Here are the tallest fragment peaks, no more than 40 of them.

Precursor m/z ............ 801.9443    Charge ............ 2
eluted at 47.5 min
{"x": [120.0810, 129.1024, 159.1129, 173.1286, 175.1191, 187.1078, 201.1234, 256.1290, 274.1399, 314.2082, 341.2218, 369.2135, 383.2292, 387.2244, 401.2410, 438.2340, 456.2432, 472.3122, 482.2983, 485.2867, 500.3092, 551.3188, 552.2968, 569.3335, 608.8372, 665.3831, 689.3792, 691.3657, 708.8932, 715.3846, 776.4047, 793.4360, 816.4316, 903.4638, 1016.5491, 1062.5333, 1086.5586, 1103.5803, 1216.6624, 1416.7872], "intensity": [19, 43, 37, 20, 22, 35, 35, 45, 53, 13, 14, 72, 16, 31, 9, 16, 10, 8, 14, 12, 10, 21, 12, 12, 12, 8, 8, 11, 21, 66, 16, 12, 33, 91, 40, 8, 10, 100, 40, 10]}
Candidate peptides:
1. SVSLLSLSTPNSNRK 99%
Modified residues: none; Elemental formula: C67H119N21O24; Bonds covered: 8 of 14; Protein: Protein ECT2 (Ect2, Q07139); Residues: 365-379; Organism: Mus musculus; Order not shown by the fragments: S1-V2, P10-K15
Peak identities:
* 129.1024 = y1-H2O
* 159.1129 = a2
* 173.1286 = internal SL-CO
* 187.1078 = b2
* 201.1234 = internal SL
* 256.1290 = b3-H2O
* 274.1399 = b3
* 314.2082 = internal SLL
* 369.2135 = b4-H2O
* 387.2244 = b4
* 401.2410 = internal SLLS
* 472.3122 = a5
* 482.2983 = b5-H2O
* 500.3092 = b5
* 552.2968 = y10^2
* 569.3335 = b6-H2O
* 608.8372 = y11^2
* 665.3831 = y12^2
* 708.8932 = y13^2
* 715.3846 = y6
* 793.4360 = parent-NH3^2
* 816.4316 = y7
* 903.4638 = y8
* 1016.5491 = y9
* 1086.5586 = y10-NH3
* 1103.5803 = y10
* 1216.6624 = y11
* 1416.7872 = y13

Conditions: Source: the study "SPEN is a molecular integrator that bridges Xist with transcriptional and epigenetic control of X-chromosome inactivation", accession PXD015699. The analysed material came from Mus musculus. The sample: material: nuclear extract; extract: GFP-trap immunoprecipitate. Cleavage enzyme: trypsin. Peptides were fragmented with HCD and the spectra were recorded on Q Exactive HF-X.